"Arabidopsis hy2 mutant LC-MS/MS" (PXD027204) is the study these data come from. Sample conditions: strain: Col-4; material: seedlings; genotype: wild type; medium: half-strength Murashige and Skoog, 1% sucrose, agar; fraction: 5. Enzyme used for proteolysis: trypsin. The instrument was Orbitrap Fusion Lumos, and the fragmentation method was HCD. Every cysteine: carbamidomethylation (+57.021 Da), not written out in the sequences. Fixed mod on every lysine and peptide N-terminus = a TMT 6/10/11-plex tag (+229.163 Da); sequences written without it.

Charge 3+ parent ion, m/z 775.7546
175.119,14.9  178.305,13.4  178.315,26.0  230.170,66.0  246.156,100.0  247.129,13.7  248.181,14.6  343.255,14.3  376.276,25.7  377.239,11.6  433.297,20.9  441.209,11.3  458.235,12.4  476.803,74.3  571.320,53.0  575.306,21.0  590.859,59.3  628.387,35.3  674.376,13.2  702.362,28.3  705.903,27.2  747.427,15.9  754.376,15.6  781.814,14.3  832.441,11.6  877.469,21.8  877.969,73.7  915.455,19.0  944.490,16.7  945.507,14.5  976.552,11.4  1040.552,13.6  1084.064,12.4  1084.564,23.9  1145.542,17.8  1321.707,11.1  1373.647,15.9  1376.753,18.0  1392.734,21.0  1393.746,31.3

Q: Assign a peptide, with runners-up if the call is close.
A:
  IKHDIDTETQDIPDAR (99%)

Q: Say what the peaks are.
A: 175.119: y1 +R, 246.156: y2 +A, 458.235: y4 +PD, 571.320: y5 +I, 915.455: y8 +TQD, 1145.542: y10 +TE, 1373.647: y12 +ID, 343.255: b1 +I, 476.803: b4^2 +KHD, 590.859: b6^2 +ID, 705.903: b8^2 +TE, 877.969: b11^2 +TQD, 1040.552: b14^2 +IPD, 441.209: y4-NH3, 747.427: b9-H2O^2, 230.170: cleaved tag